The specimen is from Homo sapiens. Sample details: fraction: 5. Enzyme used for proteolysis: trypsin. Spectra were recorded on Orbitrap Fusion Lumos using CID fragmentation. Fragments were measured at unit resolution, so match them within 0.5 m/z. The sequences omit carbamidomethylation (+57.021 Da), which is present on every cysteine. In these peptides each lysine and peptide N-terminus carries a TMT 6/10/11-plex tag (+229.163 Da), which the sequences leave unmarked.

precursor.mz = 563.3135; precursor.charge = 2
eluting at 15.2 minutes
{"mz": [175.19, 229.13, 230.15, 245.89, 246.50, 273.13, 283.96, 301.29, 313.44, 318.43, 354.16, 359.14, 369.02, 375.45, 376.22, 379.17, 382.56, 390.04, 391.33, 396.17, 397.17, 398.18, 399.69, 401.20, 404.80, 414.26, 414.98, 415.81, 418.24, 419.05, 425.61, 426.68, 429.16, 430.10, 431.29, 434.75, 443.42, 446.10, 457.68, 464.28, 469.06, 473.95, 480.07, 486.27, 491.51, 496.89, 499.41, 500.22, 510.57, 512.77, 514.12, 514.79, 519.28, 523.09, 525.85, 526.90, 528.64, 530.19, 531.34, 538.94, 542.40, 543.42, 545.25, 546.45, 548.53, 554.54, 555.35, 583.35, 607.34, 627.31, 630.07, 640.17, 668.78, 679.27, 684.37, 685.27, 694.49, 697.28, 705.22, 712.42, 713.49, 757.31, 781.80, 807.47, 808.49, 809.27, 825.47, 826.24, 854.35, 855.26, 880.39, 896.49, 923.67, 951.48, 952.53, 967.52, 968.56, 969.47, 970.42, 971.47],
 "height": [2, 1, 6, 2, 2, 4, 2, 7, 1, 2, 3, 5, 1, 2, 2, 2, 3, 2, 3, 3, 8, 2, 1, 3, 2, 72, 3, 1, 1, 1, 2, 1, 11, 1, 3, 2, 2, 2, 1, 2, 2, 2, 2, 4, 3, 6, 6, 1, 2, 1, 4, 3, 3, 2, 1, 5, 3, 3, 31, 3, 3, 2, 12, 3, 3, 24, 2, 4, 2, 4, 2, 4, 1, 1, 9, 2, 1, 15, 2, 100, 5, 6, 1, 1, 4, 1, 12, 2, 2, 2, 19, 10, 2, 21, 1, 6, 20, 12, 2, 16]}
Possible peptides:
  AQGPEPAAR (confidence 99%)
Mods: only the fixed ones
Formula: C45[13C]4H81N14[15N]O15
Monoisotopic mass: 1124.6141 Da
Precursor error: -1.5 ppm
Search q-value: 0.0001
Precursor neutral mass: 1124.612 Da
Assigned peaks: a1 273.13 | b1 301.29 | y4-NH3 397.17 | y4-NH3 iso1 398.18 | a2 401.20 | y4 414.26 | b2 429.16 | b2 iso1 430.10 | b3 486.27 | p-H2O²⁺ 554.54 | b4 583.35 | a5 684.37 | y7 697.28 | b5 712.42 | b5 iso1 713.49 | y8-NH3 808.49 | y8 825.47 | b7 880.39 | b8 951.48 | b8 iso1 952.53